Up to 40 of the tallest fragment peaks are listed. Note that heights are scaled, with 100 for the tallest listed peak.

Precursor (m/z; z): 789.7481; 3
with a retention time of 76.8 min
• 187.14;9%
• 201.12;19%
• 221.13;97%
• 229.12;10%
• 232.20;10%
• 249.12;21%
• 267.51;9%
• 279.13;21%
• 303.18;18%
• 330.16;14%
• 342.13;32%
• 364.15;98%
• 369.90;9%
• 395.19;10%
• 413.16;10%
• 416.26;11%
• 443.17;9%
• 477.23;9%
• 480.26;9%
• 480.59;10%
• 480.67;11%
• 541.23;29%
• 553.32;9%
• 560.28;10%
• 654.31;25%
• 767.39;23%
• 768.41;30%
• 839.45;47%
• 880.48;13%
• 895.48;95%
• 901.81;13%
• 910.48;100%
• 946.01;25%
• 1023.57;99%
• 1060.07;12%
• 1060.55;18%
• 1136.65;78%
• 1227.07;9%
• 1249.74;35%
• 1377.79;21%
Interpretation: TFDLTPEDAQLLLAANTHLGAR, probability 0.99
PTMs: none
Elemental formula: C104H167N29O34
Error: -0.2 ppm
Intensity explained: 83%
Backbone bonds with an ion: 14 of 21
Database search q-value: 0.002
Observed mass: 2366.222 Da
Termini: one end was not made by the enzyme
Stretches of unproven order: T1-F2, P6-A9, N16-T17, G20-R22
Peak assignments: {"internal-DL-CO": 201.12, "a2+": 221.13, "internal-DL": 229.12, "b2+": 249.12, "y3+": 303.18, "internal-DLT": 330.16, "internal-PED": 342.13, "b3+": 364.15, "y4+": 416.26, "internal-TPED": 443.17, "b4+": 477.23, "internal-PEDAQ": 541.23, "y5+": 553.32, "internal-PEDAQL": 654.31, "y7+": 768.41, "y8+": 839.45, "y17++": 895.48, "y9+": 910.48, "y18++": 946.01, "y10+": 1023.57, "y20++": 1060.07, "y11+": 1136.65, "y12+": 1249.74, "y13+": 1377.79}

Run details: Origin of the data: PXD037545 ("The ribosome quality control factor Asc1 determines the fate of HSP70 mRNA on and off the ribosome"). Species: Saccharomyces cerevisiae. Asc1-3xFLAG yeast in YPD at 25°C, heat shocked 1 h at 42°C; glass-bead lysis; anti-FLAG M2 bead IP; in-gel trypsin digest; C18 nanoLC with 2-35% acetonitrile gradient; Orbitrap Fusion MS/MS. The sample: strain: BY4741; material: cell lysate; genotype: Asc1-3xFLAG tagged; treatment: heat shock 42°C; time: 1 h; medium: YPD; extract: anti-FLAG immunoprecipitation. The digestion used trypsin. Data were collected on Orbitrap Fusion.